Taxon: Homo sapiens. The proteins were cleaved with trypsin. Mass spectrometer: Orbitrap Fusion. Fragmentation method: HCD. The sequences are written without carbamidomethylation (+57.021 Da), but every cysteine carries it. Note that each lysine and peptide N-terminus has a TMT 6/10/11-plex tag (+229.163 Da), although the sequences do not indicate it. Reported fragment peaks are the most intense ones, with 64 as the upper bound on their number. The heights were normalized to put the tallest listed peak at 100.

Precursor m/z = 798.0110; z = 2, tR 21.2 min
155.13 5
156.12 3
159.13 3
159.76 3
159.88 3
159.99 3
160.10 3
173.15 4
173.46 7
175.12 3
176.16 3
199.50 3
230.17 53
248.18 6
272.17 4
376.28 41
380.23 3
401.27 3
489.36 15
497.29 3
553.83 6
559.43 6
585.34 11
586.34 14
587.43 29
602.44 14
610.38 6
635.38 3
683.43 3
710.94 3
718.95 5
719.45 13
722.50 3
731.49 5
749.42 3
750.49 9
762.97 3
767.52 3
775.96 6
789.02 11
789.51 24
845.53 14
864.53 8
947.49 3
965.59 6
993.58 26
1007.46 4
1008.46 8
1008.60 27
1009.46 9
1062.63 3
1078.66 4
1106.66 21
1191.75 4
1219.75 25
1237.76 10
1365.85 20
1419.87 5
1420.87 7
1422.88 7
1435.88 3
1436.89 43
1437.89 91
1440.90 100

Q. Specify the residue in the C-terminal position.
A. K = lysine.

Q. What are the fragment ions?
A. 376.28 y1, 489.36 y2, 602.44 y3, 731.49 y4, 845.53 y5, 1008.60 y6, 587.43 b1, 750.49 b2, 864.53 b3, 993.58 b4, 497.29 b4++, 1106.66 b5, 553.83 b5++, 1219.75 b6, 610.38 b6++, 559.43 a1, 722.50 a2, 965.59 a4, 1078.66 a5, 1191.75 a6, 230.17 cleaved tag

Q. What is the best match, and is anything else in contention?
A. KYNELLK (prob. 99%)

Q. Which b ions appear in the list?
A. b1, b2, b3, b4, b5 and b6.

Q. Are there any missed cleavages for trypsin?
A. n = 1; after K1.

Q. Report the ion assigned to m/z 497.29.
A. m/z 497.29 is b4++: the first 4 residues (KYNE), charge 2+.